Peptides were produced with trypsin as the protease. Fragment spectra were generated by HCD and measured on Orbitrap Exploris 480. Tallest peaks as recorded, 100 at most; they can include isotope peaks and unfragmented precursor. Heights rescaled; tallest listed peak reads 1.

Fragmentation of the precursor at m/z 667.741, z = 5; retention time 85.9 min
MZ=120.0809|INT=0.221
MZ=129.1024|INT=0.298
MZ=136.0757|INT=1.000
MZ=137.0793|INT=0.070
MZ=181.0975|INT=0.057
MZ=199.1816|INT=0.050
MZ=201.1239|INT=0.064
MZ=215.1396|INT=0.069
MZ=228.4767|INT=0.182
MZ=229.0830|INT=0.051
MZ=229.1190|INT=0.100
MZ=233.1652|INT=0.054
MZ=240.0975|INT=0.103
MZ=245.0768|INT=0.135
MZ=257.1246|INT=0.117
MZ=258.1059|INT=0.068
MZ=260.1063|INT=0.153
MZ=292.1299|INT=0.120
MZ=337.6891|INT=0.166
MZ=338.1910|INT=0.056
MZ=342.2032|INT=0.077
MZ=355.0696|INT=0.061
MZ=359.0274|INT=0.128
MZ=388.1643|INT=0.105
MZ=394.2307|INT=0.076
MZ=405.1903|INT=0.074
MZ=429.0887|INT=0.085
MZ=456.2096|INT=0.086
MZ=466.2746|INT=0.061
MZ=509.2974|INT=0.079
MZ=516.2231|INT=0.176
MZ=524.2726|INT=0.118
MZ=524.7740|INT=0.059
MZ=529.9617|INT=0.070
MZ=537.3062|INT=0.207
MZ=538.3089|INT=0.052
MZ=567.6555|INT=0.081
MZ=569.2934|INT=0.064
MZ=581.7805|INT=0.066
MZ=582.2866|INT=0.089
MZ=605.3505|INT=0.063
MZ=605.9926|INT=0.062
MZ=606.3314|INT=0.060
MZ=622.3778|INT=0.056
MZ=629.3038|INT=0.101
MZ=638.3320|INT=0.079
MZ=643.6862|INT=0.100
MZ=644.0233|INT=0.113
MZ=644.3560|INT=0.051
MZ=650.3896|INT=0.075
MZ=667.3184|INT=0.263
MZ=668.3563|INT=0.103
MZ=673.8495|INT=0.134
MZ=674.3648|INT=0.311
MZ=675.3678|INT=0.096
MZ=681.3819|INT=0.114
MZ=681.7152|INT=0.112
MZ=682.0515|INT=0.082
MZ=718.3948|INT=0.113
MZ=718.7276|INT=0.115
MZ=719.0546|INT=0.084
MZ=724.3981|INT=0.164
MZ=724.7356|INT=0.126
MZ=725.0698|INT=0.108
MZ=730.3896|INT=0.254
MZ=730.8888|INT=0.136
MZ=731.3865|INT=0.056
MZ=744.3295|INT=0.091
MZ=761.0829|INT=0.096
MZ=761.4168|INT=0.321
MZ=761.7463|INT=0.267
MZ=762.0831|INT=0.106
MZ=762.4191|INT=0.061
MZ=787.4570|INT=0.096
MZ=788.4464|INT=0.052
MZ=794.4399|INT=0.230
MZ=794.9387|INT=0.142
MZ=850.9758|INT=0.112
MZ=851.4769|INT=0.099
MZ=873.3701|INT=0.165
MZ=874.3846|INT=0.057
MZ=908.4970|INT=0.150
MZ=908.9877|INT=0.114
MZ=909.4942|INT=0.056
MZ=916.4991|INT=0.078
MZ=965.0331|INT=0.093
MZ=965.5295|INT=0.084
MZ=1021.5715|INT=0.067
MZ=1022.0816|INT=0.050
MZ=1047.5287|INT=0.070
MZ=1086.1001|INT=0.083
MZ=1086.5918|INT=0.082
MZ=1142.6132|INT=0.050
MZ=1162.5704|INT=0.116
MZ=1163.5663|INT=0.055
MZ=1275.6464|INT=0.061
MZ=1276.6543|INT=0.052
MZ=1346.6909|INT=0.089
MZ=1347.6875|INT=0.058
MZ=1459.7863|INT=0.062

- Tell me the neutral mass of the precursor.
  From (m/z − 1.00728) × 5 we get 3333.669 Da.

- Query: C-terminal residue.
  Lysine, symbol K.

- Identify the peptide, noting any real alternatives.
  {"MQQQLDEYQELLDIKLALDMEIHAYRK": 0.99}

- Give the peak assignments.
  * 129.1024 = y1-H2O
* 136.0757 = immonium Y
* 137.0793 = immonium Y 13C
* 201.1239 = int. LD-CO
* 229.1190 = int. LD
* 240.0975 = int. QE-H2O
* 245.0768 = int. DE
* 257.1246 = int. QQ
* 258.1059 = int. QE
* 260.1063 = b2
* 292.1299 = int. YQ
* 337.6891 = y5²⁺
* 338.1910 = y5²⁺ 13C
* 342.2032 = int. LLD
* 388.1643 = b3
* 394.2307 = y6²⁺
* 466.2746 = y3
* 516.2231 = b4
* 524.2726 = y8²⁺
* 524.7740 = y8²⁺ 13C
* 529.9617 = y13³⁺
* 537.3062 = y4
* 538.3089 = y4 13C
* 567.6555 = y14³⁺
* 581.7805 = y9²⁺
* 582.2866 = y9²⁺ 13C
* 605.9926 = y15³⁺
* 606.3314 = y15³⁺ 13C
* 629.3038 = b5
* 638.3320 = y10²⁺
* 643.6862 = y16³⁺
* 644.0233 = y16³⁺ 13C
* 644.3560 = y16³⁺ 13C2
* 673.8495 = y11²⁺
* 674.3648 = y5
* 675.3678 = y5 13C
* 681.3819 = y17³⁺
* 681.7152 = y17³⁺ 13C
* 682.0515 = y17³⁺ 13C2
* 724.3981 = y18³⁺
* 724.7356 = y18³⁺ 13C
* 725.0698 = y18³⁺ 13C2
* 730.3896 = y12²⁺
* 730.8888 = y12²⁺ 13C
* 731.3865 = y12²⁺ 13C2
* 744.3295 = b6
* 787.4570 = y6
* 794.4399 = y13²⁺
* 794.9387 = y13²⁺ 13C
* 850.9758 = y14²⁺
* 851.4769 = y14²⁺ 13C
* 873.3701 = b7
* 908.4970 = y15²⁺
* 916.4991 = y7
* 965.0331 = y16²⁺
* 965.5295 = y16²⁺ 13C
* 1021.5715 = y17²⁺
* 1022.0816 = y17²⁺ 13C
* 1047.5287 = y8
* 1086.1001 = y18²⁺
* 1162.5704 = y9
* 1163.5663 = y9 13C
* 1275.6464 = y10
* 1276.6543 = y10 13C
* 1346.6909 = y11
* 1347.6875 = y11 13C
* 1459.7863 = y12

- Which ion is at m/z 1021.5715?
  The signal at m/z 1021.5715 is annotated y17²⁺: the last 17 residues (LLDIKLALDMEIHAYRK), charge 2+.

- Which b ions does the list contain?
  b2, b3, b4, b5, b6 and b7.

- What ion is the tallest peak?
  m/z 136.0757 is due to immonium Y, that is, the immonium ion of tyrosine.

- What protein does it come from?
  Prelamin-A/C (LMNA, P02545), residues 352 to 378.